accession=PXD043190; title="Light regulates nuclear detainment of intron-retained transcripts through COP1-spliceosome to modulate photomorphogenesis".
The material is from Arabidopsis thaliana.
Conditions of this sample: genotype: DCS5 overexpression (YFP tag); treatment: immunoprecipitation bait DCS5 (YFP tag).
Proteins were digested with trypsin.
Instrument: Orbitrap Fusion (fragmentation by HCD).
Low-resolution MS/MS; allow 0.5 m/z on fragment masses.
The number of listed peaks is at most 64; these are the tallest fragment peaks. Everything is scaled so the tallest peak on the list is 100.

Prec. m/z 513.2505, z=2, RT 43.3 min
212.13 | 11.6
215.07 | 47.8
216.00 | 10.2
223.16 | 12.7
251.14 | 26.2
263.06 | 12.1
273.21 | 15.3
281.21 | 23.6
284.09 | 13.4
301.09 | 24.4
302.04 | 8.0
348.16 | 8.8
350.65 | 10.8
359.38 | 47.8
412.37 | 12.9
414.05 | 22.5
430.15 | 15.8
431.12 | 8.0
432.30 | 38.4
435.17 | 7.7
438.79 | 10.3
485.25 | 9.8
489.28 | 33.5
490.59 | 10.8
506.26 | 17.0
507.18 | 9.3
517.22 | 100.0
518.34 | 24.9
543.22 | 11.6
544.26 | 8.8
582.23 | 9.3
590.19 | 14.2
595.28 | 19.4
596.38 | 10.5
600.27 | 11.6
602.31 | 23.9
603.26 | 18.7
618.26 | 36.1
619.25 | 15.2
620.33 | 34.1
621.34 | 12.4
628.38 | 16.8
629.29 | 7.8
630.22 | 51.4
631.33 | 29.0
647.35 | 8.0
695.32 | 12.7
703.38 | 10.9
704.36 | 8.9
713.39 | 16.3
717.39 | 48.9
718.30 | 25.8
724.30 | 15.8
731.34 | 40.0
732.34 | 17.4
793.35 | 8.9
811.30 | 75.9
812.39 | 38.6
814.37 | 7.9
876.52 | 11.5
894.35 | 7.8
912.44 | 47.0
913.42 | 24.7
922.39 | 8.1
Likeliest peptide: LTSEYHIY
Probability: 99%
Lower-ranked matches: nothing close
Modifications: none
Precursor error: -0.1 ppm
Intensity explained: 31%
Backbone bonds with an ion: 6 of 7
Neutral mass: 1024.486 Da
Peptide ends: one end was not made by the enzyme
Ions assigned:
212.13 | 11.6 = unknown
215.07 | 47.8 = b2
216.00 | 10.2 = unknown
223.16 | 12.7 = unknown
251.14 | 26.2 = unknown
263.06 | 12.1 = unknown
273.21 | 15.3 = unknown
281.21 | 23.6 = unknown
284.09 | 13.4 = b3-H2O
301.09 | 24.4 = unknown
302.04 | 8.0 = unknown
348.16 | 8.8 = unknown
350.65 | 10.8 = unknown
359.38 | 47.8 = unknown
412.37 | 12.9 = unknown
414.05 | 22.5 = unknown
430.15 | 15.8 = unknown
431.12 | 8.0 = unknown
432.30 | 38.4 = y3
435.17 | 7.7 = unknown
438.79 | 10.3 = unknown
485.25 | 9.8 = unknown
489.28 | 33.5 = unknown
490.59 | 10.8 = unknown
506.26 | 17.0 = unknown
507.18 | 9.3 = unknown
517.22 | 100.0 = unknown
518.34 | 24.9 = unknown
543.22 | 11.6 = unknown
544.26 | 8.8 = unknown
582.23 | 9.3 = unknown
590.19 | 14.2 = unknown
595.28 | 19.4 = y4
596.38 | 10.5 = unknown
600.27 | 11.6 = unknown
602.31 | 23.9 = unknown
603.26 | 18.7 = unknown
618.26 | 36.1 = unknown
619.25 | 15.2 = unknown
620.33 | 34.1 = unknown
621.34 | 12.4 = unknown
628.38 | 16.8 = unknown
629.29 | 7.8 = unknown
630.22 | 51.4 = unknown
631.33 | 29.0 = unknown
647.35 | 8.0 = unknown
695.32 | 12.7 = unknown
703.38 | 10.9 = a6
704.36 | 8.9 = unknown
713.39 | 16.3 = b6-H2O
717.39 | 48.9 = unknown
718.30 | 25.8 = unknown
724.30 | 15.8 = y5
731.34 | 40.0 = b6
732.34 | 17.4 = b6 isotope
793.35 | 8.9 = y6-H2O
811.30 | 75.9 = y6
812.39 | 38.6 = y6 isotope
814.37 | 7.9 = unknown
876.52 | 11.5 = unknown
894.35 | 7.8 = y7-H2O
912.44 | 47.0 = y7
913.42 | 24.7 = y7 isotope
922.39 | 8.1 = unknown